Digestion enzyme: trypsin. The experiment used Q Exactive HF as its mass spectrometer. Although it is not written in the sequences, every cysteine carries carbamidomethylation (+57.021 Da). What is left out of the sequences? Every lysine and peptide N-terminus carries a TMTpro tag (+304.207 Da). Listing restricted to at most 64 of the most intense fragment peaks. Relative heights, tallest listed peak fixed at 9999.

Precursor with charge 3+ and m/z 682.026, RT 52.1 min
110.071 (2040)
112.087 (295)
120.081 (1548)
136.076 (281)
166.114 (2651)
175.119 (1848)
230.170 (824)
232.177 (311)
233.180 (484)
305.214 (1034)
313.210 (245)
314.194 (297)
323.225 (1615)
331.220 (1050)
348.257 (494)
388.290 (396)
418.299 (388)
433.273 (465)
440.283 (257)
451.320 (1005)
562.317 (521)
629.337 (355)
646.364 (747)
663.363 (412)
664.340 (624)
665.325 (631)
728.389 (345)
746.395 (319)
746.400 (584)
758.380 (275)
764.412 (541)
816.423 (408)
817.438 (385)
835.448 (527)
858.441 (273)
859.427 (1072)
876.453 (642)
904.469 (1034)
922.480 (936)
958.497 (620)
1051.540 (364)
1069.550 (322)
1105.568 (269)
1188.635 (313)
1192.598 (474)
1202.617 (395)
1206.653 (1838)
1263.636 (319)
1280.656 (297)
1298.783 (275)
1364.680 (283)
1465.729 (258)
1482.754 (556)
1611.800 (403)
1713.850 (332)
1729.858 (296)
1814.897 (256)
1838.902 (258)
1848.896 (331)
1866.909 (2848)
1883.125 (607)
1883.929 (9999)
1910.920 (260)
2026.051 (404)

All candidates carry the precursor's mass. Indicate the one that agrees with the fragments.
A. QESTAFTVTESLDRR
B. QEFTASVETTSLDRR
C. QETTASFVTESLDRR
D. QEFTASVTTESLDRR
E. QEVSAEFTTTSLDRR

QETTASFVTESLDRR, candidate C.

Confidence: firm, 99%
Labelled peaks: 175.119 y1, 331.220 y2, 166.114 y2^2+, 646.364 y5, 876.453 y7, 1280.656 y11, 1482.754 y13, 1611.800 y14, 433.273 b1, 562.317 b2, 663.363 b3, 764.412 b4, 835.448 b5, 922.480 b6, 1069.550 b7, 1713.850 b13, 313.210 y2-H2O, 314.194 y2-NH3, 629.337 y5-NH3, 758.380 y6-NH3, 858.441 y7-H2O, 859.427 y7-NH3, 958.497 y8-NH3, 1105.568 y9-NH3, 1192.598 y10-NH3, 1263.636 y11-NH3, 1364.680 y12-NH3, 1465.729 y13-NH3, 746.400 b4-H2O, 817.438 b5-H2O, 904.469 b6-H2O, 1051.540 b7-H2O, 112.087 immonium R-NH3, 120.081 immonium F, 305.214 cleaved tag